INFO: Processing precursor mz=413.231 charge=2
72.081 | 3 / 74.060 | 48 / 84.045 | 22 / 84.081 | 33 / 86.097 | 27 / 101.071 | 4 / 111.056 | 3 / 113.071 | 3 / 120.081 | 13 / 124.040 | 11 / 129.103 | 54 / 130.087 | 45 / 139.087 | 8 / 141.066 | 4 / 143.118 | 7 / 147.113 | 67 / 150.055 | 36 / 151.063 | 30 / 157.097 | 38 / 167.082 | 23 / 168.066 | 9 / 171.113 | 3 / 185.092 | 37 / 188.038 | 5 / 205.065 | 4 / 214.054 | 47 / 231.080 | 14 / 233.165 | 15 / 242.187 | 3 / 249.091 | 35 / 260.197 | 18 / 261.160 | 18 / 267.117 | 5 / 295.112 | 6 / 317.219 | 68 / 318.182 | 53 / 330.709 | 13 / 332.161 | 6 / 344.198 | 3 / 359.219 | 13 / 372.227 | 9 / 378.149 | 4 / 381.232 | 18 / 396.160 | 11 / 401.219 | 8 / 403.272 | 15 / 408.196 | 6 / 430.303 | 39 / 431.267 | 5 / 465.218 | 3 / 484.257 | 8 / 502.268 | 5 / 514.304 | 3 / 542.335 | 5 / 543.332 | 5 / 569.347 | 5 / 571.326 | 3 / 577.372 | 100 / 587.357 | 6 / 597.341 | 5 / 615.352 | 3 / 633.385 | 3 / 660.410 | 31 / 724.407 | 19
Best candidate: TM[+15.9949]FLGLK - 0.99
Modified residues: oxidation on M2
Molecular formula: C38H64N8O10S
Intensity explained: 70%
Neutral mass: 824.447 Da
Stretches of unproven order: none
Peaks accounted for:
72.081 | 3 = ? / 74.060 | 48 = a1 / 84.045 | 22 = ? / 84.081 | 33 = imm K-NH3 / 86.097 | 27 = imm L/I / 101.071 | 4 = ? / 111.056 | 3 = ? / 113.071 | 3 = ? / 120.081 | 13 = imm F / 124.040 | 11 = ? / 129.103 | 54 = y1-H2O / 130.087 | 45 = y1-NH3 / 139.087 | 8 = ? / 141.066 | 4 = ? / 143.118 | 7 = int LG-CO / 147.113 | 67 = y1 / 150.055 | 36 = ? / 151.063 | 30 = ? / 157.097 | 38 = ? / 167.082 | 23 = ? / 168.066 | 9 = ? / 171.113 | 3 = int LG / 185.092 | 37 = b2-CH4SO / 188.038 | 5 = ? / 205.065 | 4 = ? / 214.054 | 47 = ? / 231.080 | 14 = b2-H2O / 233.165 | 15 = int FL-CO / 242.187 | 3 = y2-H2O / 249.091 | 35 = b2 / 260.197 | 18 = y2 / 261.160 | 18 = int FL / 267.117 | 5 = int M[+15.9949]F-CO / 295.112 | 6 = int M[+15.9949]F / 317.219 | 68 = y3 / 318.182 | 53 = int FLG / 330.709 | 13 = ? / 332.161 | 6 = b3-CH4SO / 344.198 | 3 = ? / 359.219 | 13 = ? / 372.227 | 9 = ? / 378.149 | 4 = b3-H2O / 381.232 | 18 = precursor-CH4SO²⁺ / 396.160 | 11 = b3 / 401.219 | 8 = ? / 403.272 | 15 = ? / 408.196 | 6 = int M[+15.9949]FL / 430.303 | 39 = y4 / 431.267 | 5 = int FLGL / 465.218 | 3 = int M[+15.9949]FLG / 484.257 | 8 = ? / 502.268 | 5 = b5-CH4SO / 514.304 | 3 = ? / 542.335 | 5 = ? / 543.332 | 5 = ? / 569.347 | 5 = ? / 571.326 | 3 = ? / 577.372 | 100 = y5 / 587.357 | 6 = ? / 597.341 | 5 = ? / 615.352 | 3 = b6-CH4SO / 633.385 | 3 = ? / 660.410 | 31 = y6-CH4SO / 724.407 | 19 = y6

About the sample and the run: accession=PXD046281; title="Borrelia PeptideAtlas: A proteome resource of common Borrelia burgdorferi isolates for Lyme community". The sample was taken from Borreliella burgdorferi. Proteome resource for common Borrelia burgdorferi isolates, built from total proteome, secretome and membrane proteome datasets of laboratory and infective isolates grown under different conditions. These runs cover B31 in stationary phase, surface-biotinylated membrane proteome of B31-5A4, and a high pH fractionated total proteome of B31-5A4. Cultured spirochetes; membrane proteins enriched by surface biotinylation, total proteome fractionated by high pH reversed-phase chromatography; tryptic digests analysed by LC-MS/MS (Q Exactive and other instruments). The sample: run type: fraction series; strain: B31-5A4; extract: total proteome, high pH reversed-phase fractionation; fraction: fraction 11.